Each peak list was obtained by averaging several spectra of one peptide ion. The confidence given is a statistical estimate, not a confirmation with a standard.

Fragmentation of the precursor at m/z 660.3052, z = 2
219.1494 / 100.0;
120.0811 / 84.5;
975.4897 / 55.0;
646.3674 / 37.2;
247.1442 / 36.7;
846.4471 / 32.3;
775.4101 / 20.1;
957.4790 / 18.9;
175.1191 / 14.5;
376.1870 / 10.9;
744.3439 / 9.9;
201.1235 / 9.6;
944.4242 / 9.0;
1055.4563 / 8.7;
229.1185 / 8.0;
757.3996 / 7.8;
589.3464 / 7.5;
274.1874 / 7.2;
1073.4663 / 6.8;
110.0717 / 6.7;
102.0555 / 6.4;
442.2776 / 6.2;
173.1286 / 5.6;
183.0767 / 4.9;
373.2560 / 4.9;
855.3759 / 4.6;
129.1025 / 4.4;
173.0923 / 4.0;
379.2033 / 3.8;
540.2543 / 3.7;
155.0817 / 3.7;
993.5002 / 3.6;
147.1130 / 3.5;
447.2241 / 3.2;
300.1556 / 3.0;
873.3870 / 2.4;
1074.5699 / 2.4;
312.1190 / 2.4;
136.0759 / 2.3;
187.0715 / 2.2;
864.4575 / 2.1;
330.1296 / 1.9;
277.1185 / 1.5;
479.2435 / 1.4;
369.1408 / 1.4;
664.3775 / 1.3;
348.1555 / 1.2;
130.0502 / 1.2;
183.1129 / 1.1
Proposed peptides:
1. FVEAEGFS(+79.97)VVR (99%)
Mods: phosphorylation on S8
Molecular formula: C57H87N14O20P
Calculated mass: 1318.5959 Da
Explained intensity: 86%
Cleavages seen: 8 of 10
From protein: Methionine aminopeptidase (map, P0AE18)
Residues: 156-166
Species: Escherichia coli
Order taken from the database: F1-V2, G6-F7
Peak labels: 175.1191 (y1) | 274.1874 (y2) | 373.2560 (y3) | 540.2543 (y4) | 744.3439 (y6) | 873.3870 (y7) | 944.4242 (y8) | 1073.4663 (y9) | 247.1442 (b2) | 376.1870 (b3) | 447.2241 (b4) | 442.2776 (y4-H3PO4) | 589.3464 (y5-H3PO4) | 646.3674 (y6-H3PO4) | 775.4101 (y7-H3PO4) | 855.3759 (y7-H2O) | 846.4471 (y8-H3PO4) | 975.4897 (y9-H3PO4) | 1055.4563 (y9-H2O) | 219.1494 (a2) | 187.0715 (internal EG) | 201.1235 (internal VE-CO) | 229.1185 (internal VE) | 300.1556 (internal VEA) | 312.1190 (internal EAE-H2O) | 330.1296 (internal EAE) | 102.0555 (imm. E) | 120.0811 (imm. F)

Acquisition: Organism(s): Escherichia coli. Spectra were acquired by HCD fragmentation.